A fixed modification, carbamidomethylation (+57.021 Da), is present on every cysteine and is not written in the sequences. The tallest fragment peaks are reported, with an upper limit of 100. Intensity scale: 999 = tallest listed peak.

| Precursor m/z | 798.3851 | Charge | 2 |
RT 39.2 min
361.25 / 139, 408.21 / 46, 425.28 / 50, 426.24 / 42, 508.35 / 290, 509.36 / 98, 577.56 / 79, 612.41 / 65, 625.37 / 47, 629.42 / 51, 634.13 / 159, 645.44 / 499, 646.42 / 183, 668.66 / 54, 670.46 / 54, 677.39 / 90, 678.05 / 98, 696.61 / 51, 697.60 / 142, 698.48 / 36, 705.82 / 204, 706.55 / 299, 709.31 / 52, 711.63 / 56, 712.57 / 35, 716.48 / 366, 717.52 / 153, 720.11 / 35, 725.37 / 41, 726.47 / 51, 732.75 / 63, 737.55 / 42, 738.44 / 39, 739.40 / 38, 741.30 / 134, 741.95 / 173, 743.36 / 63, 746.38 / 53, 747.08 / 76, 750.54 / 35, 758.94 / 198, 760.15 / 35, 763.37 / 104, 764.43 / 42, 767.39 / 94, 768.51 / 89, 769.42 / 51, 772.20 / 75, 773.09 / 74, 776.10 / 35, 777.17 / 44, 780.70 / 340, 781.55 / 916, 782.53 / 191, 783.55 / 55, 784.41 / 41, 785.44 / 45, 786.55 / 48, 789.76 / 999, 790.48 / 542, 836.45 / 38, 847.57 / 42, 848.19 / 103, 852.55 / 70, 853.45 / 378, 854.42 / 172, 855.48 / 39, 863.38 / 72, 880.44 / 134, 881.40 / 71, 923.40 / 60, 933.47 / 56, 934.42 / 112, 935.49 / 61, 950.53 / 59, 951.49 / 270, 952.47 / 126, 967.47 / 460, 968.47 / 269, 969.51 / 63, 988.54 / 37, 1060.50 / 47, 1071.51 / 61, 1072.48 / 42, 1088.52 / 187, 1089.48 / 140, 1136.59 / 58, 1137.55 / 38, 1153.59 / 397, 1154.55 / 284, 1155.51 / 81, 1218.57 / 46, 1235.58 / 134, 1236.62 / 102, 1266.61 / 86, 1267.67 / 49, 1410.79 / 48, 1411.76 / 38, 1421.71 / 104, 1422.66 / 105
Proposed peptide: NAGSLWNHAHFWR
Probability: 99%
Could also be: none found
Theoretical neutral mass: 1594.7542 Da
Error: +0.9 ppm
Share of listed intensity explained: 59%
Bonds covered: 11 of 12
Protein: superoxide dismutase (MSD3, A8J3M8)
Residues: 125-137
Measured neutral mass: 1594.756 Da
Cleavage: one end was not made by the enzyme
Assigned peaks: 361.25 (y2), 425.28 (b5-H2O), 508.35 (y3), 509.36 (y3 isotope), 612.41 (b6-NH3), 629.42 (b6), 634.13 (y9++), 645.44 (y4), 646.42 (y4 isotope), 677.39 (y10++), 705.82 (y11++), 716.48 (y5), 717.52 (y5 isotope), 725.37 (b7-H2O), 743.36 (b7), 789.76 (prec-H2O++), 836.45 (y6-NH3), 853.45 (y6), 854.42 (y6 isotope), 863.38 (b8-NH3), 880.44 (b8), 881.40 (b8 isotope), 933.47 (b9-H2O), 934.42 (b9-NH3), 935.49 (b9-NH3 isotope), 950.53 (y7-NH3), 951.49 (b9), 952.47 (b9 isotope), 967.47 (y7), 968.47 (y7 isotope), 1060.50 (a10), 1071.51 (b10-NH3), 1072.48 (b10-NH3 isotope), 1088.52 (b10), 1089.48 (b10 isotope), 1136.59 (y8-NH3), 1137.55 (y8-NH3 isotope), 1153.59 (y8), 1154.55 (y8 isotope), 1218.57 (b11-NH3), 1235.58 (b11), 1236.62 (b11 isotope), 1266.61 (y9), 1267.67 (y9 isotope), 1410.79 (y11), 1411.76 (y11 isotope), 1421.71 (b12), 1422.66 (b12 isotope)

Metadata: Source species: Chlamydomonas reinhardtii. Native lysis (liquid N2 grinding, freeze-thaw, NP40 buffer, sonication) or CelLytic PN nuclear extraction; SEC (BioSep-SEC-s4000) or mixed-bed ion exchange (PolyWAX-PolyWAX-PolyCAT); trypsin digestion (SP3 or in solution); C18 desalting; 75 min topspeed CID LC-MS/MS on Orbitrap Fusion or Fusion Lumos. The sample: run type: fraction series; material: whole cells; fraction: 50. The sample was digested using trypsin. The experiment used CID for fragmentation. Fragment tolerance: 0.5 m/z.